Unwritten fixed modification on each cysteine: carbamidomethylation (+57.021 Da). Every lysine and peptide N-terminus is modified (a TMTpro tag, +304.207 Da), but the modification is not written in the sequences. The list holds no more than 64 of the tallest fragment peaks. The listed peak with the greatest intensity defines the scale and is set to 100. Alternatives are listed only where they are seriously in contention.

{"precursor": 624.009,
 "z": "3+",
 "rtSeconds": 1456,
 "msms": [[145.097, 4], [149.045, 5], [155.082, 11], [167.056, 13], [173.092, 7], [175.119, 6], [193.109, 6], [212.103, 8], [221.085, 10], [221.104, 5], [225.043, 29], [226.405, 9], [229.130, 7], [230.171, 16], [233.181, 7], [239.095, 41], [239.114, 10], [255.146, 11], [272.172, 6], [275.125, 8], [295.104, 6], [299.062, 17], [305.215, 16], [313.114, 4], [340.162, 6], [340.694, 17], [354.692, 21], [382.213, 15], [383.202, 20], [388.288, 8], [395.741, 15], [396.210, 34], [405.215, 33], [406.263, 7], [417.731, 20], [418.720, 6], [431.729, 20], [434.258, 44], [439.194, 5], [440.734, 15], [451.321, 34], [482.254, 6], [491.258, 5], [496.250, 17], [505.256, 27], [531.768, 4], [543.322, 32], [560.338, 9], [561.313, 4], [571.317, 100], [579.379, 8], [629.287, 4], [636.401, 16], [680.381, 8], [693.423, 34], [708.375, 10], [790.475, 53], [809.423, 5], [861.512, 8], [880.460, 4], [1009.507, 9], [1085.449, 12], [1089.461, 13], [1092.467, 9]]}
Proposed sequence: EHHTAEAPGGQK - 99%
Formula: C68[13C]14H130N20[15N]4O25
Monoisotopic mass: 1868.9990 Da
Share of listed intensity explained: 65%
Bond coverage: 11 of 11
Source protein: Calmodulin-regulated spectrin-associated protein 2 (Camsap2, D4AEC2)
Precursor neutral mass: 1869.005 Da
What each peak is:
m/z 145.097: int. TA-28
m/z 155.082: int. PG
m/z 173.092: int. TA
m/z 212.103: int. PGG
m/z 221.104: int. HT-18
m/z 239.114: int. HT
m/z 275.125: int. HH
m/z 305.215: intact tag
m/z 340.162: int. PGGQ
m/z 354.692: b3^2
m/z 395.741: y5^2
m/z 396.210: b4-18^2
m/z 405.215: b4^2
m/z 406.263: a1
m/z 431.729: b5-18^2
m/z 434.258: b1
m/z 439.194: int. HTAE
m/z 440.734: b5^2
m/z 451.321: y1
m/z 496.250: b6-18^2
m/z 505.256: b6^2
m/z 531.768: b7-18^2
m/z 543.322: a2
m/z 571.317: b2
m/z 579.379: y2
m/z 636.401: y3
m/z 680.381: a3
m/z 693.423: y4
m/z 708.375: b3
m/z 790.475: y5
m/z 809.423: b4
m/z 861.512: y6
m/z 880.460: b5
m/z 1009.507: b6

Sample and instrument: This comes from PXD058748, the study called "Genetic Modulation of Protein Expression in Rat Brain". The origin of the sample is Rattus norvegicus. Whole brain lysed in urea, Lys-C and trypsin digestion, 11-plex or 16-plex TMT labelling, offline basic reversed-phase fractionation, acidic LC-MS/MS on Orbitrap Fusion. Conditions of this sample: material: whole brain. Digestion of the proteins employed trypsin. The spectra come from Orbitrap Fusion, and fragmentation was by HCD.